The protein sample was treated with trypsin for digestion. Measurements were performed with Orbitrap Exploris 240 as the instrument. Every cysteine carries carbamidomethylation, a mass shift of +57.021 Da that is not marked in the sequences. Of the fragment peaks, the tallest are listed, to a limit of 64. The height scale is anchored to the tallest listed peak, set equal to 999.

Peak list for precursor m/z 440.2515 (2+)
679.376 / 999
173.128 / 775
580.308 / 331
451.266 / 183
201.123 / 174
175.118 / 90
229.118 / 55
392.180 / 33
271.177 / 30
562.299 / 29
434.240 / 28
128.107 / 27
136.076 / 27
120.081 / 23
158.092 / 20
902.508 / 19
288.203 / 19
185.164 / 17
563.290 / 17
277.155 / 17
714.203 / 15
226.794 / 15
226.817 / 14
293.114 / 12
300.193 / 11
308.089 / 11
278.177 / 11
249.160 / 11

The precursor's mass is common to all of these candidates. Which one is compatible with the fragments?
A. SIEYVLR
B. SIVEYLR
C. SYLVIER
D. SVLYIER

Candidate B. Per candidate, the matched b and y ions number 4 for A, 7 for B, 1 for C and 3 for D.

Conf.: 99%
What each peak is:
679.376: y5
173.128: a2
580.308: y4
451.266: y3
201.123: b2
175.118: y1
229.118: int. VE
392.180: int. VEY
271.177: y2-NH3
562.299: y4-H2O
434.240: y3-NH3
136.076: imm(Y)
158.092: y1-NH3
288.203: y2
277.155: int. YL
293.114: int. EY
300.193: b3
249.160: int. YL-CO